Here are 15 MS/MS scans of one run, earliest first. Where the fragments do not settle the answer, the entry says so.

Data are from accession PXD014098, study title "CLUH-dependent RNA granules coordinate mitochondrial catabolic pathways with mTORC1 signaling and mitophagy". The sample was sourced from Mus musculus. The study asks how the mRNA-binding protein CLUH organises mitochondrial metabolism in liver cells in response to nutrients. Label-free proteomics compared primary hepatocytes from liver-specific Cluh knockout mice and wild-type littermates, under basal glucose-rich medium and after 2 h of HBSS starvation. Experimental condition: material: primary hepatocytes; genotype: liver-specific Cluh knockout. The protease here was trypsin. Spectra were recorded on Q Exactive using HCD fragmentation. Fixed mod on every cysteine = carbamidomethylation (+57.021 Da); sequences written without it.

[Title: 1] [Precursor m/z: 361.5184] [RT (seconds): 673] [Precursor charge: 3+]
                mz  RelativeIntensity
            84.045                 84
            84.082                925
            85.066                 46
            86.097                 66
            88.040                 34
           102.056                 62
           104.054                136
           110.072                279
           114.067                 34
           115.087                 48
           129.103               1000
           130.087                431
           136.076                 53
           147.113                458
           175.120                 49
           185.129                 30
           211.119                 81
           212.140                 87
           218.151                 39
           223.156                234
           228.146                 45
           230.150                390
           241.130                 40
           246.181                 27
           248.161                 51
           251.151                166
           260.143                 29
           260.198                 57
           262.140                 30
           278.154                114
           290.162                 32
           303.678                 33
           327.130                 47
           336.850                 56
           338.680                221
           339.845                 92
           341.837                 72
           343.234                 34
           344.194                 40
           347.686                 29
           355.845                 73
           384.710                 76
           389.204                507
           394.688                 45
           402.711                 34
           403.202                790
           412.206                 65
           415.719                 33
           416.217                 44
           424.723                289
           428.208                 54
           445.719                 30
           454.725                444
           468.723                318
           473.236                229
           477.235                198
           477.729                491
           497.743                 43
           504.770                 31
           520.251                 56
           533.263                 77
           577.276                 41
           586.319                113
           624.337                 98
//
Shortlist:
* ARYEREMK: 98%
Modified residues: none | Calculated mass: 1081.5339 Da | Bond coverage: 5 of 7
Annotated peaks: y1 (147.113) | y2 (278.154) | y6++ (428.208) | b2 (228.146) | b4 (520.251) | b5++ (338.680) | b6++ (403.202) | b7++ (468.723) | y1-H2O (129.103) | y1-NH3 (130.087) | y2-H2O (260.143) | y7-NH3++ (497.743) | b2-NH3 (211.119) | b6-NH3++ (394.688) | parent-NH3+++ (355.845) | immonium E-H2O (84.045) | immonium K-NH3 (84.082) | immonium E (102.056) | immonium M (104.054) | immonium Y (136.076)
Probable second peptide in the scan: HIGPGDK (2+, m/z 362.19): b2 (251.151) | y2 (262.140) | y4 (416.217) | y5 (473.236) | b6 (577.276) | y6 (586.319)

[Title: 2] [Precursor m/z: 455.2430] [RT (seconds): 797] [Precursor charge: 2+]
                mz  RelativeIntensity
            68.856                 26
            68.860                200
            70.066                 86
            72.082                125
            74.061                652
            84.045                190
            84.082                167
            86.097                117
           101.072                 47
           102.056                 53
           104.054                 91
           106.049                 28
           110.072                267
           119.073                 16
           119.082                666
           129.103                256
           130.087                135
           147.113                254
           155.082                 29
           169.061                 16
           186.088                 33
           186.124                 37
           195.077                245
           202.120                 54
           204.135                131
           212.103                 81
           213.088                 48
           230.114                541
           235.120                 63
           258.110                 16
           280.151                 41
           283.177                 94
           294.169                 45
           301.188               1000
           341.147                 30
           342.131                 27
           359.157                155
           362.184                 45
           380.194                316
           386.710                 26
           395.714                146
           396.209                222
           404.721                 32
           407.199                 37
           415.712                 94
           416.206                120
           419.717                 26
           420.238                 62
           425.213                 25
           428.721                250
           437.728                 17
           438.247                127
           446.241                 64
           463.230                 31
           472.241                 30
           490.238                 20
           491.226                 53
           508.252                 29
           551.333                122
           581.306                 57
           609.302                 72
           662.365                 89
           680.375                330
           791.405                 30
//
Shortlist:
* TQELHPGK: 99%
Modified residues: none | Calculated mass: 908.4716 Da | Bond coverage: 7 of 7
Annotated peaks: y1 (147.113) | y2 (204.135) | y3 (301.188) | y4 (438.247) | y5 (551.333) | y6 (680.375) | y7++ (404.721) | b2 (230.114) | b3 (359.157) | b4 (472.241) | b5 (609.302) | y1-H2O (129.103) | y1-NH3 (130.087) | y2-H2O (186.124) | y3-H2O (283.177) | y4-H2O (420.238) | y6-H2O (662.365) | y7-NH3 (791.405) | y7-H2O++ (395.714) | y7-NH3++ (396.209) | b2-H2O (212.103) | b2-NH3 (213.088) | b3-H2O (341.147) | b3-NH3 (342.131) | a1 (74.061) | a2 (202.120) | a5 (581.306) | parent-H2O++ (446.241) | PG internal (155.082) | HP internal (235.120) | QE internal (258.110) | ELH-H2O internal (362.184) | ELH internal (380.194) | QELH internal (508.252) | immonium P (70.066) | immonium E-H2O (84.045) | immonium K-NH3 (84.082) | immonium L/I (86.097) | immonium Q (101.072) | immonium E (102.056) | immonium H (110.072)

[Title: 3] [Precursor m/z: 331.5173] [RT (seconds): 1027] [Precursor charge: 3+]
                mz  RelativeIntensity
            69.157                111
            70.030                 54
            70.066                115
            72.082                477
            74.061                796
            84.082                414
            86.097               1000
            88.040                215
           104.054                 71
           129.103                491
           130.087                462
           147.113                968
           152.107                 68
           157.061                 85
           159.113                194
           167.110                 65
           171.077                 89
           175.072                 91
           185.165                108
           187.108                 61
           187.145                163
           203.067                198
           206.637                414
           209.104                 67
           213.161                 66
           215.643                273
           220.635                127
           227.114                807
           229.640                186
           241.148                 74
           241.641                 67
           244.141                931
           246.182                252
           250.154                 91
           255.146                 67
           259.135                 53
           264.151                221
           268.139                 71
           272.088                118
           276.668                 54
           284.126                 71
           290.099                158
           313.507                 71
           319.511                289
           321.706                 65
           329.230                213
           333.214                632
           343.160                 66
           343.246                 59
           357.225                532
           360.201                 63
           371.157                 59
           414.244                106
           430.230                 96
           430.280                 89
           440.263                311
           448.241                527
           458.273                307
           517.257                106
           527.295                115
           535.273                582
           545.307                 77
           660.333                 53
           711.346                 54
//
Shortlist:
* SRLTSDSVK: 99%
Modified residues: none | Calculated mass: 991.5298 Da | Bond coverage: 7 of 8
Annotated peaks: y1 (147.113) | y1++ (74.061) | y2 (246.182) | y3 (333.214) | y3++ (167.110) | y4 (448.241) | y5 (535.273) | y5++ (268.139) | b2 (244.141) | b3 (357.225) | b4 (458.273) | b4++ (229.640) | b5 (545.307) | b6 (660.333) | y1-H2O (129.103) | y1-NH3 (130.087) | y4-H2O (430.230) | y5-H2O++ (259.135) | b2-NH3 (227.114) | b4-H2O (440.263) | b4-H2O++ (220.635) | b5-H2O (527.295) | b5-H2O++ (264.151) | a3 (329.230) | a4 (430.280) | SV-CO internal (159.113) | SD-CO internal (175.072) | SV internal (187.108) | SD internal (203.067) | SDS-H2O internal (272.088) | SDS internal (290.099) | immonium V (72.082) | immonium K-NH3 (84.082) | immonium L/I (86.097) | immonium D (88.040)

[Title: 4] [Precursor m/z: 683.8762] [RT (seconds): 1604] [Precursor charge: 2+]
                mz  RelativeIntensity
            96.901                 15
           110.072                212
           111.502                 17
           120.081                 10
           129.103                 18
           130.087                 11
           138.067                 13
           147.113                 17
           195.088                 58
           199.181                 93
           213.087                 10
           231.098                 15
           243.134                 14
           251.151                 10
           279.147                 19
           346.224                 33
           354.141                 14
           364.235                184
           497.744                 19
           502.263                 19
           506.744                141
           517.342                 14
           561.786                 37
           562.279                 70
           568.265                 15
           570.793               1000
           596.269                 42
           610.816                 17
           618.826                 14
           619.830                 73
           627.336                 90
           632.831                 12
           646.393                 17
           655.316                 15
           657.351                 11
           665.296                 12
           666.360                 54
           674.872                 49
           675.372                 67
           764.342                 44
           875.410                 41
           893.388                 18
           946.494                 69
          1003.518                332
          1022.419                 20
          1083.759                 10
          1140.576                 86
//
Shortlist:
* LIHGGNEETLRK: 99%
Modified residues: none | Calculated mass: 1365.7365 Da | Bond coverage: 7 of 11
Annotated peaks: y1 (147.113) | y4 (517.342) | y5 (646.393) | y8 (946.494) | y9 (1003.518) | y9++ (502.263) | y10 (1140.576) | y10++ (570.793) | y11++ (627.336) | b3 (364.235) | b11++ (610.816) | y1-H2O (129.103) | y1-NH3 (130.087) | y10-H2O++ (561.786) | y10-NH3++ (562.279) | y11-NH3++ (618.826) | b3-H2O (346.224) | a2 (199.181) | parent-H2O++ (674.872) | parent-NH3++ (675.372) | HG internal (195.088) | ET-H2O internal (213.087) | ET internal (231.098) | IH internal (251.151) | immonium H (110.072)

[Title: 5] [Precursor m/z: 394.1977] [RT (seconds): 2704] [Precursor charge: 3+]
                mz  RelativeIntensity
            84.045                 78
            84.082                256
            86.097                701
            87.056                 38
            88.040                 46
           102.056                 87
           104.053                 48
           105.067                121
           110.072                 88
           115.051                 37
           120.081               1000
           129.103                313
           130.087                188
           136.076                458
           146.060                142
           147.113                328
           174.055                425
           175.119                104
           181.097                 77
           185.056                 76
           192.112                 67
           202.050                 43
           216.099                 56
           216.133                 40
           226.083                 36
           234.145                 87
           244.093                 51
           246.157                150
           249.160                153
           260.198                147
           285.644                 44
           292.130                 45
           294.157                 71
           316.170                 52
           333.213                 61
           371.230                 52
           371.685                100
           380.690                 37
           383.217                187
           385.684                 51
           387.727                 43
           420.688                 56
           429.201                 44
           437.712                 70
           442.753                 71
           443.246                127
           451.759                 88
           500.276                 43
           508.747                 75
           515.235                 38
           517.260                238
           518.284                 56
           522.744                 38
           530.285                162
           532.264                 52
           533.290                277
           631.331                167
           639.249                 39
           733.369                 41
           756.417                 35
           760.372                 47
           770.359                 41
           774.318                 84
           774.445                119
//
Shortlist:
* FNRNMEELK: 99%
Modified residues: none | Calculated mass: 1179.5706 Da | Bond coverage: 5 of 8
Annotated peaks: y1 (147.113) | y2 (260.198) | y4 (518.284) | y8++ (517.260) | b4 (532.264) | y1-H2O (129.103) | y1-NH3 (130.087) | y3-H2O (371.230) | y4-H2O (500.276) | y8-NH3++ (508.747) | b4-NH3 (515.235) | immonium E-H2O (84.045) | immonium K-NH3 (84.082) | immonium L/I (86.097) | immonium N (87.056) | immonium E (102.056) | immonium M (104.053) | immonium F (120.081)

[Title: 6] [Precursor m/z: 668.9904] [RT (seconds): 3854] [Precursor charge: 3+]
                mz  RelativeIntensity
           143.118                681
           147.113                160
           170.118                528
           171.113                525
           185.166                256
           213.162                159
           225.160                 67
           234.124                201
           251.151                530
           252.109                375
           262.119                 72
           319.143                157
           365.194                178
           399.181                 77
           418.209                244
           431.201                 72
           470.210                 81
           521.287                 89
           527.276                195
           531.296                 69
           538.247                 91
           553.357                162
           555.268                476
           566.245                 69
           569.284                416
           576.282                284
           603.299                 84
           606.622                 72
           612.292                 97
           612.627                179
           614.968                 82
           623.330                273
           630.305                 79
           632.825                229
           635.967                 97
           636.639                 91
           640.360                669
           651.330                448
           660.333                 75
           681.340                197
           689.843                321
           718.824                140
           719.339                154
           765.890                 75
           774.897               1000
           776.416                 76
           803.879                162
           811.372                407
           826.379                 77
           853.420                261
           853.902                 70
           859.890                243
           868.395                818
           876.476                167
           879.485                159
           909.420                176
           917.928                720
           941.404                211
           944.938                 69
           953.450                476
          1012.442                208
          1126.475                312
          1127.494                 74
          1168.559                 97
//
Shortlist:
* VAVNGQHMCEYYHRLK: 99%
Modified residues: only the fixed ones | Calculated mass: 2003.9458 Da | Bond coverage: 8 of 15
Annotated peaks: y1 (147.113) | y4 (553.357) | y6 (879.485) | y8 (1168.559) | y12++ (811.372) | y13++ (868.395) | y14++ (917.928) | y14+++ (612.292) | y15++ (953.450) | y15+++ (635.967) | b2 (171.113) | b10 (1126.475) | y14-NH3++ (909.420) | y15-NH3++ (944.938) | a2 (143.118) | y14+++ 13C (612.627)

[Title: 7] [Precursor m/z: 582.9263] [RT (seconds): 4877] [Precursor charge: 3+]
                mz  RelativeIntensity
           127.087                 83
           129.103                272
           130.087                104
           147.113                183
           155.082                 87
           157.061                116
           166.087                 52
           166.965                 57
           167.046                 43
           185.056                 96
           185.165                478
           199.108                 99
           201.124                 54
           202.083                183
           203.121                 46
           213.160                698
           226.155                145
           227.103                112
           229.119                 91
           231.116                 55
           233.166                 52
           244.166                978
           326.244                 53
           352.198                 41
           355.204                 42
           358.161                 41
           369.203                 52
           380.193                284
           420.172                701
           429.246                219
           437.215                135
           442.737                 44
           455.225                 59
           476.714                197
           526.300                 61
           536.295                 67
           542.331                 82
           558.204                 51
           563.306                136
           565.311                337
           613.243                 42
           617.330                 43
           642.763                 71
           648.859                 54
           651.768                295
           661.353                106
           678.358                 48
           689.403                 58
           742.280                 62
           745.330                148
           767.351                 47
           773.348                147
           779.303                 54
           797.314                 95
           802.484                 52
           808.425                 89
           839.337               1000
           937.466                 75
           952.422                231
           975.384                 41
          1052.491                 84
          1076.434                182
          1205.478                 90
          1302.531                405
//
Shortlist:
* SNPETDDYRYFDPK: 60%
Annotated peaks: y1 (147.113) | y2 (244.166) | y12++ (773.348) | b2 (202.083) | y1-H2O (129.103) | y1-NH3 (130.087) | y2-H2O (226.155) | b2-NH3 (185.056)

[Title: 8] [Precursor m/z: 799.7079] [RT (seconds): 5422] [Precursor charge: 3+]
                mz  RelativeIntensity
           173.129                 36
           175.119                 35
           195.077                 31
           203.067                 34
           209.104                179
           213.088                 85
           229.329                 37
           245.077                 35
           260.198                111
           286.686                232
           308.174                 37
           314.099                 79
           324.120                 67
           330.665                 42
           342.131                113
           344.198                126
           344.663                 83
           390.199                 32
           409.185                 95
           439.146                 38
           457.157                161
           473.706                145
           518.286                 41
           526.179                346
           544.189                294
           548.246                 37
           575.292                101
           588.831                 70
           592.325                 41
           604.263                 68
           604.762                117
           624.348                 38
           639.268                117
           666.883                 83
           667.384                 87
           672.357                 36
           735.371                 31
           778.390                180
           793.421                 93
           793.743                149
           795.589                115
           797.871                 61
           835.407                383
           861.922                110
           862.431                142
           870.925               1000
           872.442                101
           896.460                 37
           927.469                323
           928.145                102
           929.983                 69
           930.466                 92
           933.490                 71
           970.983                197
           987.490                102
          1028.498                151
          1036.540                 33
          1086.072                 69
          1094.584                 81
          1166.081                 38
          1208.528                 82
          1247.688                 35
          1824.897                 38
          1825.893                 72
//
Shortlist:
* [-17.0265]-QTEDSLANEQDHLASKEEELK: 99%
Modified residues: cyclisation to pyroglutamate on the N-terminus | Calculated mass: 2396.0979 Da | Bond coverage: 11 of 20
Annotated peaks: y2 (260.198) | y4 (518.286) | y8 (933.490) | y10++ (592.325) | y13++ (778.390) | y14++ (835.407) | y15++ (870.925) | y16++ (927.469) | y17++ (970.983) | y18++ (1028.498) | b2 (213.088) | b3 (342.131) | b4 (457.157) | b5 (544.189) | y15-H2O++ (861.922) | b2-H2O (195.077) | b3-H2O (324.120) | b4-H2O (439.146) | b5-H2O (526.179) | b6-H2O (639.268) | DS internal (203.067) | ED internal (245.077) | y15-H2O++ 13C (862.431)

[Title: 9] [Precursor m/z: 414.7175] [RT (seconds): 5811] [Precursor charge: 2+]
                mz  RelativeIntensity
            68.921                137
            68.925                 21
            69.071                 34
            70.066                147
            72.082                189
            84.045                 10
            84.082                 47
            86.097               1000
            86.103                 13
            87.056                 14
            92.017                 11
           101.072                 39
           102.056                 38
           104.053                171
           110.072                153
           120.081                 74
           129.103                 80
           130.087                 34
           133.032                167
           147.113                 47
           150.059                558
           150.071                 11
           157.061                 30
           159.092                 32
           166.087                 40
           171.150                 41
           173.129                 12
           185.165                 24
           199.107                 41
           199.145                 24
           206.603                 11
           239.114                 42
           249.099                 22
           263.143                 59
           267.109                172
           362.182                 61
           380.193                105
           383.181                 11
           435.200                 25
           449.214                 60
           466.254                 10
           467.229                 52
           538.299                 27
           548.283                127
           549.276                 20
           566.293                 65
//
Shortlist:
* HELSVIM: 90%
* HELSVLM: 10%
These differ only by I and L, which have the same mass.
Modified residues: none | Calculated mass: 827.4211 Da | Bond coverage: 5 of 6
Annotated peaks for the leading candidate: y1 (150.059) | y2 (263.143) | b2 (267.109) | b3 (380.193) | b4 (467.229) | b5 (566.293) | b2-H2O (249.099) | b3-H2O (362.182) | b4-H2O (449.214) | b5-H2O (548.283) | a2 (239.114) | a5 (538.299) | immonium V (72.082) | immonium E-H2O (84.045) | immonium L/I (86.097) | immonium E (102.056) | immonium M (104.053) | immonium H (110.072)

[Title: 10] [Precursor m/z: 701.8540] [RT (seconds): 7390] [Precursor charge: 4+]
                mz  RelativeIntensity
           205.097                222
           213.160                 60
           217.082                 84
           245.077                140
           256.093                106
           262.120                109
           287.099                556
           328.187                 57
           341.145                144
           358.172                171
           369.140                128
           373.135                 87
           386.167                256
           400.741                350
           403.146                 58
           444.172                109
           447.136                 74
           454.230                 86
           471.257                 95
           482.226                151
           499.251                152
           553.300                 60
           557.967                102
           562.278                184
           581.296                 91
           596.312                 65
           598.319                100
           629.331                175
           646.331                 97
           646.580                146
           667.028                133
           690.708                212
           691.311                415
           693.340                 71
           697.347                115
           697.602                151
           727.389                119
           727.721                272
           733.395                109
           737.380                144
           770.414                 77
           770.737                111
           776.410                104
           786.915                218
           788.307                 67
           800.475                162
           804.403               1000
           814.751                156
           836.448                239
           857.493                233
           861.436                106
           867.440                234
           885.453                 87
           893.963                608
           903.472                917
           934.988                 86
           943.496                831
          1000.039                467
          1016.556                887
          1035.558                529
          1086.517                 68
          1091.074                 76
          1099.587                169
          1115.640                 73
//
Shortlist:
* GFGTDEQAIVDVVSNRSNDQRQQIK: 99%
Modified residues: none | Calculated mass: 2803.3849 Da | Bond coverage: 13 of 24
Annotated peaks: y6 (800.475) | y6++ (400.741) | y12++ (737.380) | y13++ (786.915) | y14++ (836.448) | y14+++ (557.967) | y15++ (893.963) | y15+++ (596.312) | y16++ (943.496) | y16+++ (629.331) | y17++ (1000.039) | y17+++ (667.028) | y18++ (1035.558) | y18+++ (690.708) | y19++ (1099.587) | y19+++ (733.395) | y20+++ (776.410) | y21+++ (814.751) | y23+++ (867.440) | b2 (205.097) | b3 (262.120) | y15-NH3++ (885.453) | y16-NH3++ (934.988) | y19-NH3++ (1091.074) | parent-H2O++++ (697.347) | parent-NH3++++ (697.602) | IV internal (213.160) | TD internal (217.082) | DE internal (245.077) | IVD internal (328.187) | DEQ internal (373.135) | GTDE internal (403.146) | DEQA internal (444.172)
Probable second peptide in the scan: GNDVLVIECNLR (2+, m/z 701.36): b3 (287.099) | b4 (386.167) | b5 (499.251) | y4 (562.278) | b6 (598.319) | y6 (804.403) | y7 (903.472) | y8 (1016.556)

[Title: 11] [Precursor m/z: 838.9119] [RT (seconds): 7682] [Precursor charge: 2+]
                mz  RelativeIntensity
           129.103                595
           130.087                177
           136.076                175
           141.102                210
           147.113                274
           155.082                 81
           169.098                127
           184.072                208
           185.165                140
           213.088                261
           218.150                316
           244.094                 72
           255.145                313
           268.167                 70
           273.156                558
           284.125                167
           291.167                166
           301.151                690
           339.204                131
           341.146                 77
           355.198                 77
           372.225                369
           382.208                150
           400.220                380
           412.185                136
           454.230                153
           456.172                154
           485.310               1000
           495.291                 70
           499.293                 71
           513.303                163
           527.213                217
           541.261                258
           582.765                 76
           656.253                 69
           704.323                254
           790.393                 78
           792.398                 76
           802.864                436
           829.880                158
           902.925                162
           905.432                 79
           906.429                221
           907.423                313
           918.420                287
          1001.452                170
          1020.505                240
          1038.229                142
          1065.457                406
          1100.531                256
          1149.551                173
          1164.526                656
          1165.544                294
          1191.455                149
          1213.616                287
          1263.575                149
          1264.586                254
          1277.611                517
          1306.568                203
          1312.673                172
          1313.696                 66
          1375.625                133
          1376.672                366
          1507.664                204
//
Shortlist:
* GSGVVIVM[+15.9949]DVYSYSGK: 99%
Modified residues: oxidation on M8 | Calculated mass: 1675.8127 Da | Bond coverage: 10 of 15
Annotated peaks: y1 (147.113) | y3 (291.167) | y4 (454.230) | y5 (541.261) | y6 (704.323) | y8 (918.420) | y9 (1065.457) | y10 (1164.526) | y10++ (582.765) | y11 (1277.611) | y12 (1376.672) | b4 (301.151) | b5 (400.220) | b6 (513.303) | y1-H2O (129.103) | y1-NH3 (130.087) | y3-H2O (273.156) | y9-CH4SO (1001.452) | y10-CH4SO (1100.531) | y11-CH4SO (1213.616) | y12-CH4SO (1312.673) | b3-H2O (184.072) | b5-H2O (382.208) | b6-H2O (495.291) | a5 (372.225) | a6 (485.310) | immonium Y (136.076)

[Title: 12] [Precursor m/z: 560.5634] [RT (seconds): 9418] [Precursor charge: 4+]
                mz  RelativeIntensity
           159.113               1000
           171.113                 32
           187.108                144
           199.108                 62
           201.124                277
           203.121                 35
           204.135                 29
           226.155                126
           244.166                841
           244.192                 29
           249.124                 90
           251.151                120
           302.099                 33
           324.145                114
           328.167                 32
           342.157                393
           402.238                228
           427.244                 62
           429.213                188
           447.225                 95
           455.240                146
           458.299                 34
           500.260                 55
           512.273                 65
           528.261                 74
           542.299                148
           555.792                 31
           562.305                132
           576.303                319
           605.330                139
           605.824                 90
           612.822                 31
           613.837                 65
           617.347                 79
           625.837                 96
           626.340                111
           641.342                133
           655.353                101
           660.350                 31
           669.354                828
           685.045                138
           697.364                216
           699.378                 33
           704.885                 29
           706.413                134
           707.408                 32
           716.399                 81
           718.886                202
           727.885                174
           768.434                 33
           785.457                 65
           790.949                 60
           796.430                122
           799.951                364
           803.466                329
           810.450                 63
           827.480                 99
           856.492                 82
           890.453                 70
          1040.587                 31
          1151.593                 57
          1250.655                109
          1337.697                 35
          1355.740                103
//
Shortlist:
* SVGFHLPSREVQVPTFTIPK: 99%
Modified residues: none | Calculated mass: 2238.2161 Da | Bond coverage: 10 of 19
Annotated peaks: y2 (244.166) | y4 (458.299) | y6 (706.413) | y7 (803.466) | y7++ (402.238) | y14++ (799.951) | y15++ (856.492) | y18+++ (685.045) | b2 (187.108) | b5 (528.261) | b6 (641.342) | b10++ (555.792) | b11++ (605.330) | b12 (1337.697) | b12++ (669.354) | b13++ (718.886) | y2-H2O (226.155) | y7-H2O (785.457) | y14-H2O++ (790.949) | b12-H2O++ (660.350) | a2 (159.113) | a5 (500.260) | PT-CO internal (171.113) | PT internal (199.108) | TF internal (249.124) | HL internal (251.151) | GFH internal (342.157) | PTFT internal (447.225) | GFHL internal (455.240) | PSREVQ internal (697.364)

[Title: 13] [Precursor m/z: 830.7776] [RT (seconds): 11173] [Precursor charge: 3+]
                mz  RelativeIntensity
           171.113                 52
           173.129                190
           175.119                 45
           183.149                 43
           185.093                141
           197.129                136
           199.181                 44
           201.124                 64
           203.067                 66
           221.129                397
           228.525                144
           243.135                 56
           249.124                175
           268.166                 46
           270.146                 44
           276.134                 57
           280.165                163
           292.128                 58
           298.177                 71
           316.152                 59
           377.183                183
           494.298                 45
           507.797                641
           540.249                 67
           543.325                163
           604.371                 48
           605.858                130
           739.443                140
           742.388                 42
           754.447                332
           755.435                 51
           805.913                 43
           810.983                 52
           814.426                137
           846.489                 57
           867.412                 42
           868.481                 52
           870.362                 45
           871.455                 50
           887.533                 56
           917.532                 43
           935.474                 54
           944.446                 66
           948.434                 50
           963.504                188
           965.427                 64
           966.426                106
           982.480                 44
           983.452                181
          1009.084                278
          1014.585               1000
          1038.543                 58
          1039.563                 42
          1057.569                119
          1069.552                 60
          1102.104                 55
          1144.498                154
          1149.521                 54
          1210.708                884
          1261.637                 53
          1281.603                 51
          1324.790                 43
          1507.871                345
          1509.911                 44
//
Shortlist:
* TFQYQDSLPSLPVPALEESLKK: 90%
Modified residues: none | Calculated mass: 2489.3054 Da | Bond coverage: 10 of 21
Annotated peaks: y5 (604.371) | y7 (846.489) | y8 (917.532) | y9 (1014.585) | y9++ (507.797) | y11 (1210.708) | y11++ (605.858) | y14 (1507.871) | y14++ (754.447) | y15++ (810.983) | y19++ (1057.569) | b2 (249.124) | b3 (377.183) | b4 (540.249) | b7 (870.362) | b8 (983.452) | b8-H2O (965.427) | b8-NH3 (966.426) | b10-H2O (1149.521) | a2 (221.129) | SL-CO internal (173.129) | PS internal (185.093) | PV internal (197.129) | SL internal (201.124) | DS internal (203.067) | LE internal (243.135) | VPA internal (268.166) | FQ internal (276.134) | SLP-H2O internal (280.165) | QY internal (292.128) | SLP internal (298.177) | DSL internal (316.152) | PSLPV internal (494.298)

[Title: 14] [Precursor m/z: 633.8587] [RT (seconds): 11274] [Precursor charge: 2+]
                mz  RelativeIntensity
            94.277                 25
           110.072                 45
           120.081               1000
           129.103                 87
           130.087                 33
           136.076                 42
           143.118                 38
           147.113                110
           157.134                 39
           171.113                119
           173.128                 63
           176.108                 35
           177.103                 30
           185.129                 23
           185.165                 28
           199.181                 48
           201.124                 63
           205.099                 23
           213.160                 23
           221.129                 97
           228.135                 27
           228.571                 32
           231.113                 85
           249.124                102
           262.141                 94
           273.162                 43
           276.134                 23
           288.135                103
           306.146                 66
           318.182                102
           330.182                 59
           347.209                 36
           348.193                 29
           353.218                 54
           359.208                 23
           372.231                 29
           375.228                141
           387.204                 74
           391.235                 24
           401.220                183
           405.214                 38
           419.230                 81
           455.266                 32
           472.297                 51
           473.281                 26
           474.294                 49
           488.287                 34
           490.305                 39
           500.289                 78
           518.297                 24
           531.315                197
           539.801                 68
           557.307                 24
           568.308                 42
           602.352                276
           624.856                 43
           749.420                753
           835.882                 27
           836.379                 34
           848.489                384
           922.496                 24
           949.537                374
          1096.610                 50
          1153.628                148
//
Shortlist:
* LGFTVFAGVLDK: 99%
Modified residues: none | Calculated mass: 1265.7020 Da | Bond coverage: 11 of 11
Annotated peaks: y1 (147.113) | y2 (262.141) | y3 (375.228) | y4 (474.294) | y5 (531.315) | y6 (602.352) | y7 (749.420) | y8 (848.489) | y9 (949.537) | y10 (1096.610) | y11 (1153.628) | b2 (171.113) | b3 (318.182) | b4 (419.230) | b5 (518.297) | y1-H2O (129.103) | y1-NH3 (130.087) | y10-H2O++ (539.801) | y11-H2O++ (568.308) | b4-H2O (401.220) | b5-H2O (500.289) | a2 (143.118) | a4 (391.235) | a5 (490.305) | parent-H2O++ (624.856) | TV-CO internal (173.128) | GF-CO internal (177.103) | VL-CO internal (185.165) | TV internal (201.124) | GF internal (205.099) | VL internal (213.160) | FT-CO internal (221.129) | AGV internal (228.135) | FT-H2O internal (231.113) | FT internal (249.124) | FAG internal (276.134) | GFT-H2O internal (288.135) | GFT internal (306.146) | FTV-H2O internal (330.182) | FTV internal (348.193) | GFTV internal (405.214) | immonium F (120.081)

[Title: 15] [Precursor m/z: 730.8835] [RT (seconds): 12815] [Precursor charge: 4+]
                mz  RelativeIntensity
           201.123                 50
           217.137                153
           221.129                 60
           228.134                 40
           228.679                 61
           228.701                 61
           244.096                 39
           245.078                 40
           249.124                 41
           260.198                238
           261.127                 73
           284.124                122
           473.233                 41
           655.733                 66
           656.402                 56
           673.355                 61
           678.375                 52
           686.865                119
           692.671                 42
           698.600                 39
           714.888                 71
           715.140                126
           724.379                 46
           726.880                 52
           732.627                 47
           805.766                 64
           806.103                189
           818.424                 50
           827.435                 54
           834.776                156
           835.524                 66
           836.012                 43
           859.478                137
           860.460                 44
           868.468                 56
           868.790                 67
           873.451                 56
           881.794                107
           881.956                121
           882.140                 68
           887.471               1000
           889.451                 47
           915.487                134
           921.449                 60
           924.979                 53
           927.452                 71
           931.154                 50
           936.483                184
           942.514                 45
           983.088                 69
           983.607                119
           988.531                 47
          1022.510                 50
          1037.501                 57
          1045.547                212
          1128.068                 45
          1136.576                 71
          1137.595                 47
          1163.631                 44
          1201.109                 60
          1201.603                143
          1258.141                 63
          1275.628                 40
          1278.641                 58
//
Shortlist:
* LVENHLDSEIQKLDQIGEDELELLK: 90%
Modified residues: none | Calculated mass: 2919.5077 Da | Bond coverage: 9 of 24
Annotated peaks: y2 (260.198) | y7 (859.478) | y8 (988.531) | y9 (1045.547) | y16++ (942.514) | y22+++ (860.460) | y24+++ (936.483) | b9 (1037.501) | b11 (1278.641) | b15++ (881.956) | b15-NH3++ (873.451) | b18-H2O++ (1022.510) | b21-H2O++ (1201.109) | b21-NH3++ (1201.603)